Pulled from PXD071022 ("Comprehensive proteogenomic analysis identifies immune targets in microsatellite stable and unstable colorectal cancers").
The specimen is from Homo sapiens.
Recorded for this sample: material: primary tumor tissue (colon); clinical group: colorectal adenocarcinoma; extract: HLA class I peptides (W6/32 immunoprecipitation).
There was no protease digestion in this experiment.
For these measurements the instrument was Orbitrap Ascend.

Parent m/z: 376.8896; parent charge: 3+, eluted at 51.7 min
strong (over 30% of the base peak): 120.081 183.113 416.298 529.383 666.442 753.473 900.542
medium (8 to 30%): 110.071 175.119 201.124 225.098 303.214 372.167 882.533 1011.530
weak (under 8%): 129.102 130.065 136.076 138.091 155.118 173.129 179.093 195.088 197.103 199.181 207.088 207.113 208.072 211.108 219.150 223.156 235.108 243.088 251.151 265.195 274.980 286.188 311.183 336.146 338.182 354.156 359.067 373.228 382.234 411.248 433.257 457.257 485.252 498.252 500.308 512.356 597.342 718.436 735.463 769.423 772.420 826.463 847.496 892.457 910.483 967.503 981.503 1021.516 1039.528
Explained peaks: 175.119 y1 +R, 303.214 y2 +K, 416.298 y3 +L, 529.383 y4 +I, 265.195 y4²⁺, 666.442 y5 +H, 753.473 y6 +S, 900.542 y7 +F, 500.308 y8²⁺ +V, 286.188 y2-NH3, 512.356 y4-NH3, 735.463 y6-H2O, 882.533 y7-H2O, 211.108 b2-H2O, 201.124 a2, 197.103 internal SH-CO, 207.088 internal SH-H2O, 207.113 internal FS-CO, 223.156 internal HI-CO, 225.098 internal SH, 235.108 internal FS, 251.151 internal HI, 338.182 internal SHI, 354.156 internal FSH-H2O, 372.167 internal FSH, 485.252 internal FSHI, 110.071 imm. H, 120.081 imm. F
Peptide candidates:
1) EVFSHILKR (confident, 99%)
Chemical formula: C52H85N15O13
Calculated monoisotopic mass: 1127.6451 Da
Matched intensity: 76%
Bonds covered: 8 of 8
Measured neutral mass: 1127.647 Da
Order not fixed by the main ion series: none